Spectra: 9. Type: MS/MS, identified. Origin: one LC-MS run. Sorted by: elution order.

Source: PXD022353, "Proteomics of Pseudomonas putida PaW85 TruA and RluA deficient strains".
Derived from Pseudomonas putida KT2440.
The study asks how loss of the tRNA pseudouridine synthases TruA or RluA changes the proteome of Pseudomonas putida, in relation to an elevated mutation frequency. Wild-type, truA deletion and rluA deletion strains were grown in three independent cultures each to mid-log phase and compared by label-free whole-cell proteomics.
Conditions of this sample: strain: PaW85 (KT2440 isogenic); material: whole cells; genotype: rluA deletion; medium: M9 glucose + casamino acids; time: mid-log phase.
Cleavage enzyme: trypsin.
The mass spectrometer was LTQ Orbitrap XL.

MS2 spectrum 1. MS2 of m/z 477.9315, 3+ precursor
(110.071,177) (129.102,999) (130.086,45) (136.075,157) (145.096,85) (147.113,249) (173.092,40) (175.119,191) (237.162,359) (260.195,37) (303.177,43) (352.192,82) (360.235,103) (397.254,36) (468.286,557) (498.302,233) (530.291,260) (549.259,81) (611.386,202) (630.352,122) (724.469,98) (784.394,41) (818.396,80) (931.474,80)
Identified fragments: 175.119 y1 | 360.235 y3 | 237.162 y4^2 | 352.192 y6^2 | 818.396 y7 | 931.474 y8 | 530.291 y9^2 | 630.352 y11^2 | 173.092 b2 | 145.096 a2
Likeliest peptide: ATSIKIDDDLKGR
Match probability: 99%
Error: -0.2 ppm
Explained intensity: 32%
Protein match: Ribbon-helix-helix protein CopG domain-containing protein (PP_2499, Q88JZ4)
Organism: Pseudomonas putida

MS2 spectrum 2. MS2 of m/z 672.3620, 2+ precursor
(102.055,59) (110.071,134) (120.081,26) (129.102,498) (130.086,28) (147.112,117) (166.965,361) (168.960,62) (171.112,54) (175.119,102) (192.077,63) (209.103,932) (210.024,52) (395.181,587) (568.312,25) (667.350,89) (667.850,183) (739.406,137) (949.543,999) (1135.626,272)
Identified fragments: 175.119 y1 | 739.406 y6 | 949.543 y8 | 1135.626 y9 | 568.312 y9^2 | 209.103 b2 | 395.181 b3 | 102.055 imm(E) | 110.071 imm(H)
Likeliest peptide: AHWPLPEQLPR
Match probability: 90%
Error: -3.8 ppm
Explained intensity: 68%
Protein match: Glycosyl transferase, group 2 family protein (PP_1792, Q88LY4)
Organism: Pseudomonas putida

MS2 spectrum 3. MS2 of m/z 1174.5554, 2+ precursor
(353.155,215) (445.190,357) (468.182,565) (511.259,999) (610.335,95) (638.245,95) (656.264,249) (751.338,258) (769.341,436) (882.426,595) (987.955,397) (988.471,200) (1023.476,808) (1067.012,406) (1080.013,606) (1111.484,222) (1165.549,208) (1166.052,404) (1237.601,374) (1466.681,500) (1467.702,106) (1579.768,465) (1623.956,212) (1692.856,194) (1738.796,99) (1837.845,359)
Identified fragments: 511.259 y6 | 610.335 y7 | 1237.601 y13 | 1466.681 y15 | 1579.768 y16 | 1692.856 y17 | 1067.012 y21^2 | 353.155 b3 | 468.182 b4 | 656.264 b6 | 769.341 b7 | 882.426 b8 | 1111.484 b10 | 1738.796 b16 | 1837.845 b17 | 987.955 b18^2 | 1023.476 b19^2 | 1080.013 b20^2 | 638.245 b6-H2O | 751.338 b7-H2O | 1165.549 prec-H2O^2 | 1166.052 prec-NH3^2
Likeliest peptide: SQHDSTLLNDGDQVEVVHAIGGG
Match probability: 99%
Error: -3.3 ppm
Explained intensity: 91%
Protein match: Sulfur carrier protein ThiS (PP_5105, Q88CS5)
Organism: Pseudomonas putida

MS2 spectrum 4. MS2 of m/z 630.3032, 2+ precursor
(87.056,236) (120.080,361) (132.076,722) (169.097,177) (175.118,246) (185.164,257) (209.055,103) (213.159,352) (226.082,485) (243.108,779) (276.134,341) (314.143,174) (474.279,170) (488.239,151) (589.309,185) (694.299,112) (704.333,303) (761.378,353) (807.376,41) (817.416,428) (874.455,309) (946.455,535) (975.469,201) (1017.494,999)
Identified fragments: 175.118 y1 | 474.279 y3 | 589.309 y4 | 704.333 y5 | 817.416 y6 | 946.455 y7 | 1017.494 y8 | 243.108 b2 | 314.143 b3 | 226.082 b2-NH3 | 87.056 a1
Likeliest peptide: NQAELDDLWR
Match probability: 99%
Error: -1.9 ppm
Explained intensity: 57%
Protein match: Tail-specific protease prc (prc, Q88M55)
Organism: Pseudomonas putida

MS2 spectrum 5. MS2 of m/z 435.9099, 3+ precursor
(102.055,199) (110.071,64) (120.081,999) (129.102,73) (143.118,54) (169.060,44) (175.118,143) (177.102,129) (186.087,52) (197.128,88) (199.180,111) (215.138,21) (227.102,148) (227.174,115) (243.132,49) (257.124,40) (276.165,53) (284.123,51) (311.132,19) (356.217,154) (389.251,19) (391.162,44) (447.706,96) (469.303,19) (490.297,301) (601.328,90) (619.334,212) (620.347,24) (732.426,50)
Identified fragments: 175.118 y1 | 276.165 y2 | 389.251 y3 | 490.297 y4 | 619.334 y5 | 732.426 y6 | 186.087 b2 | 257.124 b3 | 601.328 y5-H2O | 169.060 b2-NH3 | 311.132 b4-NH3 | 197.128 TL-H2O internal | 215.138 TL internal | 243.132 LE internal | 102.055 imm(E) | 120.081 imm(F)
Likeliest peptide: ANAAFVLETLTR
Match probability: 99%
Error: -0.7 ppm
Explained intensity: 69%
Protein match: 4-hydroxythreonine-4-phosphate dehydrogenase (pdxA, Q88QT5)
Organism: Pseudomonas putida

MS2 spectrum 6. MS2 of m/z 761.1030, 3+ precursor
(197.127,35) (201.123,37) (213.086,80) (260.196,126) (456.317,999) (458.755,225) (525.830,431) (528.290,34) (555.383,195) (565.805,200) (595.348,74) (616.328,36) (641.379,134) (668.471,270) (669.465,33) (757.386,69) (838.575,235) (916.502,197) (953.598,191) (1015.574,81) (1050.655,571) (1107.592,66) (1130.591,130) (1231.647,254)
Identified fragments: 260.196 y2 | 456.317 y4 | 555.383 y5 | 668.471 y6 | 838.575 y8 | 953.598 y9 | 1050.655 y10 | 525.830 y10^2 | 528.290 b4 | 641.379 b5 | 916.502 b8 | 458.755 b8^2 | 1015.574 b9 | 1130.591 b10 | 565.805 b10^2 | 1231.647 b11 | 616.328 b11^2 | 197.127 VP internal | 213.086 PD internal | 595.348 PDGLLV internal
Likeliest peptide: KYVHIGFAVDTPDGLLVPVIK
Match probability: 99%
Error: -0.4 ppm
Explained intensity: 96%
Protein match: Acetyltransferase component of pyruvate dehydrogenase complex (aceF, Q88QZ6)
Organism: Pseudomonas putida

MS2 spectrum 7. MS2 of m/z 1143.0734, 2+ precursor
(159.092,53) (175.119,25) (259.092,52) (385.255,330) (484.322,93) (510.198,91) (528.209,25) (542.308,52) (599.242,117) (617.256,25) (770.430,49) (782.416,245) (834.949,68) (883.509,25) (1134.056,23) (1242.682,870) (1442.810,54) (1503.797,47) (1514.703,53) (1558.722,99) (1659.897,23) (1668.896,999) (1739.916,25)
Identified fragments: 175.119 y1 | 385.255 y3 | 484.322 y4 | 1242.682 y11 | 1442.810 y13 | 1668.896 y15 | 834.949 y15^2 | 1739.916 y16 | 259.092 b2 | 617.256 b5 | 528.209 b4-H2O | 599.242 b5-H2O | 159.092 imm(W)
Likeliest peptide: EEWTAPESLPFGEQTVVPLR
Match probability: 90%
Error: -2.3 ppm
Explained intensity: 79%
Protein match: Dihydroorotase (pyrC, Q88NW7)
Organism: Pseudomonas putida

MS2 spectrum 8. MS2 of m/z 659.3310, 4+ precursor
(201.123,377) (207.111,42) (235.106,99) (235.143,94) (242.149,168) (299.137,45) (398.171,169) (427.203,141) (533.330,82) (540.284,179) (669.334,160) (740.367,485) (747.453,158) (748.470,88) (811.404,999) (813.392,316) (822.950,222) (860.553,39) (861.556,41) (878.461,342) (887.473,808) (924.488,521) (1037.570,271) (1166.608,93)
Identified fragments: 427.203 y3 | 540.284 y4 | 669.334 y5 | 740.367 y6 | 811.404 y7 | 924.488 y8 | 1037.570 y9 | 1166.608 y10 | 813.392 y15^2 | 242.149 b3 | 201.123 LS internal | 207.111 AY-CO internal | 235.106 AY internal | 398.171 AYY internal
Likeliest peptide: GIAYYVAGTLSDADAELIAAELHDR
Match probability: 90%
Error: -0.9 ppm
Explained intensity: 68%
Protein match: Phosphoribosylformylglycinamidine synthase (purL, Q88P16)
Organism: Pseudomonas putida

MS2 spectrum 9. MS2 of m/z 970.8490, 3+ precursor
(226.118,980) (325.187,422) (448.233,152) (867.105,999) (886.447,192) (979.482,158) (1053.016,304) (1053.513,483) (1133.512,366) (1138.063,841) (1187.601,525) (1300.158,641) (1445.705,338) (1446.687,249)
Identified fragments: 448.233 y3 | 1133.512 y9 | 1445.705 y12 | 886.447 y16^2 | 979.482 y18^2 | 1053.016 y19^2 | 1138.063 y21^2 | 1187.601 y22^2 | 1300.158 y24^2 | 867.105 y24^3 | 226.118 PQ internal | 325.187 PQV internal | 1053.513 y19^2 isotope
Likeliest peptide: VVLPQVGLFADGVAVAQIGQHTFDIC[+57.0215]R
Match probability: 90%
Error: +1.0 ppm
Explained intensity: 96%
Protein match: L-threonine dehydratase (ilvA-II, Q88CN1)
Organism: Pseudomonas putida